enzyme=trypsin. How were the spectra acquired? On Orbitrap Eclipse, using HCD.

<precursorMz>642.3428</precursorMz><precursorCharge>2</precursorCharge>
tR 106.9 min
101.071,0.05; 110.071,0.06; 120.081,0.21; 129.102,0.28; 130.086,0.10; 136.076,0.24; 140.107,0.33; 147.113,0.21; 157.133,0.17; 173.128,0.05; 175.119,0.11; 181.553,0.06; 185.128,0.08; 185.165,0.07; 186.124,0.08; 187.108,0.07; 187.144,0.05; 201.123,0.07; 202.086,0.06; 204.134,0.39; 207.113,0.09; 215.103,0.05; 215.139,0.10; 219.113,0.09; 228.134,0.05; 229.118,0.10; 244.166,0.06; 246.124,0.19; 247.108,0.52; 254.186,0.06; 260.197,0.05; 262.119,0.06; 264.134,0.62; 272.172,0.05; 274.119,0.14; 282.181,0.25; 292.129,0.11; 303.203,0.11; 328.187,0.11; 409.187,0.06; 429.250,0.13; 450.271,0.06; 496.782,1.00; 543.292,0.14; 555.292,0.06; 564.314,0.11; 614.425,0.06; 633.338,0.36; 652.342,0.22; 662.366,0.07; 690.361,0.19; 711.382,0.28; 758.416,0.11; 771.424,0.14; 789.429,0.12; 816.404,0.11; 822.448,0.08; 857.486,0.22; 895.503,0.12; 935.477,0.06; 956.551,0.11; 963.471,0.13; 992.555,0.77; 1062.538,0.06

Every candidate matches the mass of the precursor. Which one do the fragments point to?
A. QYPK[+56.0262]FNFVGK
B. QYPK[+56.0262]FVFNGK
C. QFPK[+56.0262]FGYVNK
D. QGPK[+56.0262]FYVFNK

It is A, QYPK[+56.0262]FNFVGK. b and y ions that find a matching peak: 10 for A, 8 for B, 1 for C and 1 for D.

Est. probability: 90%
Labelled peaks: 496.782 (y8++), 992.555 (y8+), 264.134 (a2+), 204.134 (y2+), 633.338 (parent-H2O++), 129.102 (y1-H2O+), 711.382 (y6+), 282.181 (int PK[+56.0262]), 136.076 (imm Y), 120.081 (imm F), 147.113 (y1+), 690.361 (int PK[+56.0262]FNF), 543.292 (int PK[+56.0262]FN), 274.119 (b2-H2O+), 963.471 (b7-H2O+), 429.250 (int PK[+56.0262]F), 895.503 (y7+), 789.429 (int PK[+56.0262]FNFV), 816.404 (b6-H2O+), 292.129 (b2+), 564.314 (y5+), 303.203 (y3+), 130.086 (y1-NH3+), 186.124 (y2-H2O+), 187.108 (y2-NH3+), 555.292 (b4-H2O+), 450.271 (y4+), 1062.538 (b8-H2O+), 262.119 (int FN), 409.187 (int FNF), 254.186 (int PK[+56.0262]-CO), 101.071 (a1+)